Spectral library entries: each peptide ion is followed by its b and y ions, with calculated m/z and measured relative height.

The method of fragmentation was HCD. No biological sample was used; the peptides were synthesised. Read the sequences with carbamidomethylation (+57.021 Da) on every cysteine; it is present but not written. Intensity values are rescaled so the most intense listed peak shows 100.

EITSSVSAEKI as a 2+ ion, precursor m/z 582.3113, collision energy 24
132.102[3] y_1
243.134[75] b_2
260.197[9] y_2
344.182[11] b_3
389.239[3] y_3
431.214[2] b_4
460.277[4] y_4
461.248[7] y_9^2+
516.764[5] b_10^2+
518.246[2] b_5
547.309[17] y_5
617.314[4] b_6
646.377[7] y_6
704.346[1] b_7
733.409[12] y_7
820.441[19] y_8
904.426[5] b_9
921.489[100] y_9
1032.521[6] b_10

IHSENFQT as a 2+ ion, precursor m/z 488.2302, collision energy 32
120.066[37] y_1
248.124[7] y_2
251.150[63] b_2
338.182[16] b_3
467.225[17] b_4
581.268[100] b_5
728.336[38] b_6

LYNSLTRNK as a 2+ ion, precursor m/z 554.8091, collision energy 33
147.113[15] y_1
277.155[19] b_2
391.198[4] b_3
416.735[13] y_7^2+
417.257[6] y_3
498.267[20] y_8^2+
518.305[22] y_4
631.389[15] y_5
718.421[42] y_6
832.464[100] y_7
995.527[26] y_8

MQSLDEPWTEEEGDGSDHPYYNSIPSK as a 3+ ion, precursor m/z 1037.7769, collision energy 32
147.113[11] y_1
234.145[16] y_2
260.106[40] b_2
331.198[100] y_3
347.138[21] b_3
444.282[5] y_4
460.222[1] b_4
486.245[1] y_8^2+
531.314[3] y_5
575.249[4] b_5
645.357[5] y_6
704.292[3] b_6
732.841[3] y_13^2+
808.420[4] y_7
818.866[3] y_15^2+
883.387[2] y_16^2+
947.908[2] y_17^2+
971.483[2] y_8
1012.429[2] y_18^2+
1062.953[6] y_19^2+
1068.536[17] y_9
1088.472[1] b_9
1204.519[15] y_21^2+
1320.622[1] y_11
1326.554[2] y_23^2+
1407.654[2] y_12
1426.612[2] y_25^2+
1464.675[5] y_13
1636.724[3] y_15
1765.766[2] y_16
1894.809[1] y_17

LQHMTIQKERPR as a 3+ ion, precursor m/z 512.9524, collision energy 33
175.119[1] y_1
214.640[1] y_3^2+
242.150[10] b_2
272.172[3] y_2
379.209[7] b_3
407.238[2] y_6^2+
428.273[3] y_3
463.780[3] y_7^2+
514.304[24] y_8^2+
557.315[1] y_4
579.824[51] y_9^2+
611.297[1] b_5
648.354[100] y_10^2+
712.383[9] y_11^2+
1027.601[1] y_8

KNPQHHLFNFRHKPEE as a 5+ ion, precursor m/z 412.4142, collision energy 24
148.060[46] y_1
243.145[12] b_2
248.130[3] b_6^3+
277.103[2] y_2
303.161[2] b_5^2+
314.831[2] y_7^3+
334.847[2] b_8^3+
340.198[13] b_3
371.691[25] b_6^2+
372.861[1] b_9^3+
374.156[31] y_3
398.209[15] y_6^2+
401.868[4] y_9^3+
428.233[22] b_7^2+
439.563[21] y_10^3+
471.743[22] y_7^2+
473.918[2] b_11^3+
485.249[45] y_11^3+
502.251[9] y_4
519.604[11] b_12^3+
528.765[68] y_8^2+
530.936[100] y_12^3+
573.622[5] y_13^3+
602.299[36] y_9^2+
605.315[13] b_5
605.973[11] y_14^3+
658.841[18] y_10^2+
727.370[10] y_11^2+